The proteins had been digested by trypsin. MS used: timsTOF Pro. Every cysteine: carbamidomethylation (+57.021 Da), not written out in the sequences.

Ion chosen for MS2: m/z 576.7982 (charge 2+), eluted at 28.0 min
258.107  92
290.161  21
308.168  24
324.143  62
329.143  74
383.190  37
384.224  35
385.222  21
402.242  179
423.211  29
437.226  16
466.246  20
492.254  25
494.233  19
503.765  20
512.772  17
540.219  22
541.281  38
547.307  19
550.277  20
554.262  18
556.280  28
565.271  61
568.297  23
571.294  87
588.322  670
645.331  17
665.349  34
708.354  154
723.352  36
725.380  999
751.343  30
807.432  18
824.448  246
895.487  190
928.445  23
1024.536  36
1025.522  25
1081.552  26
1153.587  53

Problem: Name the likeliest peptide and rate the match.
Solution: AGEAVHWLNR
Reliability: 0.99

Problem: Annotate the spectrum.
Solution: 402.242 y3 +LNR; 588.322 y4 +W; 725.380 y5 +H; 824.448 y6 +V; 895.487 y7 +A; 1024.536 y8 +E; 512.772 y8^2; 1081.552 y9 +G; 541.281 y9^2; 258.107 b3 +AGE; 329.143 b4 +A; 565.271 b6 +VH; 751.343 b7 +W; 385.222 y3-NH3; 571.294 y4-NH3; 708.354 y5-NH3; 807.432 y6-NH3; 503.765 y8-H2O^2; 723.352 a7; 324.143 internal HW; 423.211 internal VHW; 437.226 internal HWL

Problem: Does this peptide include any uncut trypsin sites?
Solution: The peptide contains none.